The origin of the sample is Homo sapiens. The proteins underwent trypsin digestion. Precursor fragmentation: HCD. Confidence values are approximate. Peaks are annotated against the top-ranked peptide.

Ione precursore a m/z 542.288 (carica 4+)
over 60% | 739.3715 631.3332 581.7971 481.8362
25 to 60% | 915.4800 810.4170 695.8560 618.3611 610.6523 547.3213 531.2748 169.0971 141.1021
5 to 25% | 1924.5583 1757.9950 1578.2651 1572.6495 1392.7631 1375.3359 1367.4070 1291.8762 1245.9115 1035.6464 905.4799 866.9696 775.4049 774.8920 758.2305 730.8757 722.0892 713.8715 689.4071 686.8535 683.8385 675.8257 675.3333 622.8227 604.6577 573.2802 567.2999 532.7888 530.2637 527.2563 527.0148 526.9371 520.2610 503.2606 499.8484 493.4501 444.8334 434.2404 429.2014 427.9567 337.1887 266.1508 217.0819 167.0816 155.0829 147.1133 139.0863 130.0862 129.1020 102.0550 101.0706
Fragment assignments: 147.1133 [y1 +K], 531.2748 [y9^2+], 581.7971 [y10^2+ +T], 631.3332 [y11^2+ +V], 695.8560 [y12^2+ +E], 739.3715 [y13^2+ +S], 774.8920 [y14^2+ +A], 810.4170 [y15^2+ +A], 915.4800 [y17^2+ +PL], 610.6523 [y17^3+], 169.0971 [b2 +AP], 266.1508 [b3 +P], 337.1887 [b4 +A], 434.2404 [b5 +P], 547.3213 [b6 +L], 618.3611 [b7 +A], 689.4071 [b8 +A], 905.4799 [b10 +SE], 129.1020 [y1-H2O], 130.0862 [y1-NH3], 573.2802 [y10-NH3^2+], 622.8227 [y11-NH3^2+], 686.8535 [y12-H2O^2+], 141.1021 [a2], 217.0819 [internal-SE], 102.0550 [immonium E]
Best match: APPAPLAASEVTNSNSAERRK, probability 0.95 / PAPAPLAASEVTNSNSAERRK, probability 0.05
The order of two neighbouring residues is in doubt.
Mods: none
Elemental formula: C90H152N30O32
Bond coverage: 12 of 20
Species: Homo sapiens
Neutral mass: 2165.123 Da